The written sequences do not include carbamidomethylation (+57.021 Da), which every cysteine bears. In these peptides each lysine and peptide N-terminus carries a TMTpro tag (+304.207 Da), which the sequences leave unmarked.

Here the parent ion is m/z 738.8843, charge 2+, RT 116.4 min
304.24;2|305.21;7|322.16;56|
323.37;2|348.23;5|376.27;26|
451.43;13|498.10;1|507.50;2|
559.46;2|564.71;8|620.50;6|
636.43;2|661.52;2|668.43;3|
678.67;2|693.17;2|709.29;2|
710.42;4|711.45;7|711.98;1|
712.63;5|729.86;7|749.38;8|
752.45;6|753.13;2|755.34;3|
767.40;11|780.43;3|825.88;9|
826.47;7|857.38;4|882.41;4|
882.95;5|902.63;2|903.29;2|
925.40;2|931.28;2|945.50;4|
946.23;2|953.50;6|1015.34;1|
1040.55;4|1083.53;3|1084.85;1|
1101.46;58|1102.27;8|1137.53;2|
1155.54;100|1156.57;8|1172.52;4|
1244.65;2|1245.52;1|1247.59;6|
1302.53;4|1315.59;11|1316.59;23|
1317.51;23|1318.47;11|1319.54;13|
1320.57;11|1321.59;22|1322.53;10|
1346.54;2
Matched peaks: 305.21 [y(2)-NH3] | 322.16 [y(2)] | 348.23 [a(1)] | 376.27 [b(1)] | 710.42 [y(5)] | 729.86 [parent-H2O^2+] | 749.38 [b(4)-H2O] | 767.40 [b(4)] | 857.38 [y(6)] | 953.50 [b(5)] | 1040.55 [b(6)] | 1083.53 [y(8)-H2O] | 1101.46 [y(8)] | 1102.27 [y(8) 13C] | 1137.53 [b(7)-H2O] | 1155.54 [b(7)] | 1156.57 [b(7) 13C] | 1302.53 [b(8)]
Plausible peptides:
  APFFWSDFR (prob. 99%)
Mods: only the fixed ones
Formula: C67[13C]7H98N14[15N]2O16
Calculated mass: 1475.7522 Da
Mass error: +1.2 ppm
Bonds covered: 7 of 8
Protein match: Sodium-driven chloride bicarbonate exchanger (Slc4a10, Q5DTL9)
Position in protein: 494-502
Organism: Mus musculus
Measured neutral mass: 1475.754 Da
Order taken from the database: P2-F3

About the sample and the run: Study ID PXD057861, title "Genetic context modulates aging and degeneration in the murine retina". Sample organism: Mus musculus. The sample: material: retina; mixed conditions: nine mouse strains at 4, 12 and 18 months, both sexes, plus pooled carrier channel. Cleavage enzyme: trypsin. Precursors were fragmented using CID; instrument: Orbitrap Eclipse. MS2 resolution: low (0.5 m/z tolerance).